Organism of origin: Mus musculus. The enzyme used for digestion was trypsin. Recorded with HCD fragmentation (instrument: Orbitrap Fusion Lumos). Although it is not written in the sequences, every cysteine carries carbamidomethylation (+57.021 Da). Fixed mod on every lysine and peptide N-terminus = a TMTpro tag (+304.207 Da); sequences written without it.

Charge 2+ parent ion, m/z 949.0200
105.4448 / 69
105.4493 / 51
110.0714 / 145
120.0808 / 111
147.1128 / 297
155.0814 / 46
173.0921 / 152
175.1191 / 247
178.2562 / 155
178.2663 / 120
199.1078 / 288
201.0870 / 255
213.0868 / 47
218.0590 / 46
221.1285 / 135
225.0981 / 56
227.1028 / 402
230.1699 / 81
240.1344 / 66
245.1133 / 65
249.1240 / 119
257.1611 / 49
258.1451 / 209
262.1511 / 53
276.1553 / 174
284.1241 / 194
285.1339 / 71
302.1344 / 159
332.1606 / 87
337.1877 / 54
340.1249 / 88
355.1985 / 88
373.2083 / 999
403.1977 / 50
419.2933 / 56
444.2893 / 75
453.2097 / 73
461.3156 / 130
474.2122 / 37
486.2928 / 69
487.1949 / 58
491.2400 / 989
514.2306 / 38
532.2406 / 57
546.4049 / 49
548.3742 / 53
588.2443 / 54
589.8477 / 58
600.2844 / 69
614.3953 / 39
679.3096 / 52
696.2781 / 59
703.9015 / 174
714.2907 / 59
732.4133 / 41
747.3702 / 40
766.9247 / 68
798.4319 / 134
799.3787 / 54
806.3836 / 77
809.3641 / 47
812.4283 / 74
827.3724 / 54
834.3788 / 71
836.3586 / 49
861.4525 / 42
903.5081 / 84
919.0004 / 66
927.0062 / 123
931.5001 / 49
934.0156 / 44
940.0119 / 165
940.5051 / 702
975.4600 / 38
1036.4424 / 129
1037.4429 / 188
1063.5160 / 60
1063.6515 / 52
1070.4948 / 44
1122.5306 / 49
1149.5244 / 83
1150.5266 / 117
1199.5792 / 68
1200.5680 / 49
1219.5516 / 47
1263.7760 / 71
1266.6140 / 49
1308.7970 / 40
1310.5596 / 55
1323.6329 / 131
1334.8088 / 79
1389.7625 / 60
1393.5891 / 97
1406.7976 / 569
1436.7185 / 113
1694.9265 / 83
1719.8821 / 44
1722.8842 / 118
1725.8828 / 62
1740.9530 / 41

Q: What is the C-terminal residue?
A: Arginine [R].

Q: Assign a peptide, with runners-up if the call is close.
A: RIGPVTYSLDGCVR 99%

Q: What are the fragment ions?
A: 175.1191 (y1); 491.2400 (y4); 806.3836 (y7); 1070.4948 (y9); 1266.6140 (y11); 1323.6329 (y12); 1436.7185 (y13); 461.3156 (b1); 589.8477 (b8(2+)); 1406.7976 (b10); 703.9015 (b10(2+)); 732.4133 (b11(2+)); 812.4283 (b12(2+)); 257.1611 (y2-NH3); 474.2122 (y4-NH3); 614.3953 (b3-NH3); 1389.7625 (b10-NH3); 546.4049 (a2); 940.0119 (prec-H2O(2+)); 940.5051 (prec-NH3(2+)); 355.1985 (internal GPVT)

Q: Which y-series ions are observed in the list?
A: y1, y4, y7, y9, y11, y12 and y13.